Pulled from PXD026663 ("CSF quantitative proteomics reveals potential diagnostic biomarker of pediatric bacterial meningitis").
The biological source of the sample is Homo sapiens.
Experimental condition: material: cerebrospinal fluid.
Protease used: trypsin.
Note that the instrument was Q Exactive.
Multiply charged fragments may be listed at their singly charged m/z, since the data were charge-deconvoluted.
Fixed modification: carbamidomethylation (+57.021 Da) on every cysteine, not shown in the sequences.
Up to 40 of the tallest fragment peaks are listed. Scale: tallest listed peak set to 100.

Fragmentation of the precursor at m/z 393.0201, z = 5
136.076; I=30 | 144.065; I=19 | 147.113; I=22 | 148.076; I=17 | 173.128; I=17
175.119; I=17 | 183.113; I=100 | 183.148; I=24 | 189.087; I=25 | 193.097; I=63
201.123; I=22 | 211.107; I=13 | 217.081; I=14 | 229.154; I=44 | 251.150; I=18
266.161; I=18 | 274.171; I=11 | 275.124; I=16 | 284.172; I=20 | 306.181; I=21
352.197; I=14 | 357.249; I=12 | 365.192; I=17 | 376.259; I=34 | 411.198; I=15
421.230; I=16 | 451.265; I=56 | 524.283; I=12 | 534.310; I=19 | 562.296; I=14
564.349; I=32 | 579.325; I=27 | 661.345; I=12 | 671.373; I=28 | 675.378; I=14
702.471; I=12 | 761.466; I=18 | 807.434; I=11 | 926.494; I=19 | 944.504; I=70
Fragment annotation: y1 = 147.11, y2 = 284.17, y3 = 421.23, y4 = 534.31, y5 = 671.37, y8 = 944.50, b7 = 807.43, y2-H2O = 266.16, y8-H2O = 926.49, b2-H2O = 211.11, b5-H2O = 562.30, b6-H2O = 675.38, a2 = 201.12, int. TLH = 352.20, int. HLN = 365.19, int. SSVH = 411.20, int. VTLH = 451.27
Putative peptide: EVTLHLNPISSVHIHHK - highly likely, 90%
Theoretical neutral mass: 1960.0643 Da
From protein: Transforming growth factor beta receptor type 3 (TGFBR3, Q03167)
Position in protein: 82-98